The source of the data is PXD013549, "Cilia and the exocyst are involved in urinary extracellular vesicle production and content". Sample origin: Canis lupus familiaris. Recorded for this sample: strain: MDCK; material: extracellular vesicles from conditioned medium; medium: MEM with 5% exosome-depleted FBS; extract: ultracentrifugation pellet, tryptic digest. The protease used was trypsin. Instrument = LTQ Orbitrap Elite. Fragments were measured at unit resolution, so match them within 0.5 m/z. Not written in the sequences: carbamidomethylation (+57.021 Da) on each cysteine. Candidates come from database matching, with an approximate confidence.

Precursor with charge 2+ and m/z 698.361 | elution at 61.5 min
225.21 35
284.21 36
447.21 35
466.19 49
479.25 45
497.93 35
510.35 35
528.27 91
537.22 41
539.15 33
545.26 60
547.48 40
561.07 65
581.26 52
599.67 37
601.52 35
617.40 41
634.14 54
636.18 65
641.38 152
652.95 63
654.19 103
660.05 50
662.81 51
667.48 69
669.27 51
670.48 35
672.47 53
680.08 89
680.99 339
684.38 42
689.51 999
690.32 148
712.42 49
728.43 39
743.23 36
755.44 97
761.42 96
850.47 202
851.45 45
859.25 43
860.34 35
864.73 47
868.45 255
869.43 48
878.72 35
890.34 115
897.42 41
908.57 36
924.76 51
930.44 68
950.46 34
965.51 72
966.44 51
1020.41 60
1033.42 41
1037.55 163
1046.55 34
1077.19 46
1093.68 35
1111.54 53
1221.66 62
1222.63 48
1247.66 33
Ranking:
  QRQDIAFAYQR, probability 0.99
Calculated mass: 1394.7055 Da | Share of listed intensity explained: 45% | Backbone bonds with an ion: 7 of 10 | Termini: one end was not made by the enzyme
Labelled peaks:
m/z 466.19: y3 +YQR
m/z 537.22: y4 +A
m/z 755.44: y6 +AF
m/z 868.45: y7 +I
m/z 1111.54: y9 +QD
m/z 528.27: b4
m/z 641.38: b5 +I
m/z 712.42: b6 +A
m/z 930.44: b8 +FA
m/z 1221.66: b10 +YQ
m/z 850.47: y7-H2O
m/z 965.51: y8-H2O
m/z 510.35: b4-H2O
m/z 689.51: prec-H2O^2
m/z 869.43: y7 13C
m/z 1222.63: b10 13C